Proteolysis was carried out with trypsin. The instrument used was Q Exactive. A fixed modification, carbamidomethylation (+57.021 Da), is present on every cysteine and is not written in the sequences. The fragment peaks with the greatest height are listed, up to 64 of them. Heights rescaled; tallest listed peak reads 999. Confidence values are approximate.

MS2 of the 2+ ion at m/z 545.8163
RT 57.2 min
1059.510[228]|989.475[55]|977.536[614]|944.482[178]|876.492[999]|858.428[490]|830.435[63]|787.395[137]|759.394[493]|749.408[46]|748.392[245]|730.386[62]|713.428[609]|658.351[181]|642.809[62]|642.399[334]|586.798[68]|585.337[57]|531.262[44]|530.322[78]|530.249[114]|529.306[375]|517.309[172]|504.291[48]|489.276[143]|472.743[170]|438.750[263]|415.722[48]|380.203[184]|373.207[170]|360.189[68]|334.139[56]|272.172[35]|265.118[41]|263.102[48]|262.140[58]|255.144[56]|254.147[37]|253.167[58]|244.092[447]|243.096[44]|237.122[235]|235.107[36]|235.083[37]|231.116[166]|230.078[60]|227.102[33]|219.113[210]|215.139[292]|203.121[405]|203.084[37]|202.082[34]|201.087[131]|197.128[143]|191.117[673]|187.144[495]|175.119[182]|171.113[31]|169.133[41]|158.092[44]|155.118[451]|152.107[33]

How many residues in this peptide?
It contains 9 residues.

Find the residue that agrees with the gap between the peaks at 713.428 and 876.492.
They sit 163.064 apart, and that matches tyrosine (Y) (residue mass 163.063).

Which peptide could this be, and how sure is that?
ITYALRPEK
Estimated confidence: 0.99

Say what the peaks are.
373.207 y3 | 529.306 y4 | 713.428 y6 | 876.492 y7 | 438.750 y7^2+ | 977.536 y8 | 489.276 y8^2+ | 215.139 b2 | 197.128 b2-H2O | 360.189 b3-H2O | 187.144 a2 | 504.291 YALR internal
Probably mixed in: VMAEEGLSPR [z=2] - 175.119 y1 | 231.116 b2 | 272.172 y2 | 658.351 y6 | 787.395 y7 | 858.428 y8 | 989.475 y9